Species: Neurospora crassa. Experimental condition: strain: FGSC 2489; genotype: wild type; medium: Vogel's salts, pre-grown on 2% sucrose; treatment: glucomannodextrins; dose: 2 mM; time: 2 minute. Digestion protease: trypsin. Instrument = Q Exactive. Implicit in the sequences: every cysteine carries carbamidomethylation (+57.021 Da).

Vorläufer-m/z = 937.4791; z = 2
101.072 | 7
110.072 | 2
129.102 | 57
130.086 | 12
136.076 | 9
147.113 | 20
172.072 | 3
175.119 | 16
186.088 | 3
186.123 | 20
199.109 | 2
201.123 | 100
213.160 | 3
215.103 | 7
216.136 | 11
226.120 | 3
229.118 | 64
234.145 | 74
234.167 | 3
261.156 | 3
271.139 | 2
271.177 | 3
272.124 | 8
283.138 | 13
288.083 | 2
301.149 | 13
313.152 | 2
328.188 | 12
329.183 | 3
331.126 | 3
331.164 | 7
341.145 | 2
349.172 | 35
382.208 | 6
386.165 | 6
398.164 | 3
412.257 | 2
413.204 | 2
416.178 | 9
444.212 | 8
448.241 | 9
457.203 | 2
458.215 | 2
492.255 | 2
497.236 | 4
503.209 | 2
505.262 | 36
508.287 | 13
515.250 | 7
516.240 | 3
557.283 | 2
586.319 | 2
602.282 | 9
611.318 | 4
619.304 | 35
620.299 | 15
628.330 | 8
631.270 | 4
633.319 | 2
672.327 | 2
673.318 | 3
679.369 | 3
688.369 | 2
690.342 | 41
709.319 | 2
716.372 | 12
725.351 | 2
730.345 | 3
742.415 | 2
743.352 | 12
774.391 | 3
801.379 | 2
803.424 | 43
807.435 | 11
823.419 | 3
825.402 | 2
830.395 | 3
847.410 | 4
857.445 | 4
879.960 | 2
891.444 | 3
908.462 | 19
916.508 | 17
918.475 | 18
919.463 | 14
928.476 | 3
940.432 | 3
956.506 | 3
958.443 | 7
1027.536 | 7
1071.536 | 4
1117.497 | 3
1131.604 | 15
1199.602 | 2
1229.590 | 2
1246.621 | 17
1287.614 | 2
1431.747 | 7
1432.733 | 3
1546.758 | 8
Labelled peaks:
y1 147.113
y2 234.145
y3 349.172
y4 448.241
y5 505.262
y6 619.304
y7 690.342
y8 803.424
y9 916.508
y11 1131.604
y12 1246.621
y14 1431.747
y14 2+ 716.372
y15 1546.758
y16 2+ 823.419
y17 2+ 879.960
b2 229.118
b3 328.188
b6 628.330
b7 743.352
b8 830.395
b9 958.443
b10 1071.536
y1-H2O 129.102
y1-NH3 130.086
y2-H2O 216.136
y3-H2O 331.164
y6-NH3 602.282
y7-H2O 672.327
y7-NH3 673.318
y10-NH3 1027.536
y12-NH3 1229.590
b7-H2O 725.351
b9-H2O 940.432
a2 201.123
precursor-H2O 2+ 928.476
NG internal 172.072
AN internal 186.088
GK internal 186.123
IV internal 213.160
VD internal 215.103
NGV internal 271.139
VDG internal 272.124
DGK internal 301.149
SQI internal 329.183
DSQ internal 331.126
NGVD internal 386.165
ILAN internal 412.257
DGKD internal 416.178
DSQI internal 444.212
imm. Q 101.072
Proposed sequence: DIVDGKDSQILANGVDSK
Probability: 0.99
PTMs: none
Formula: C78H132N22O31
Share of listed intensity explained: 77%
Bond coverage: 16 of 17
Residues whose order the peaks leave open: G5-K6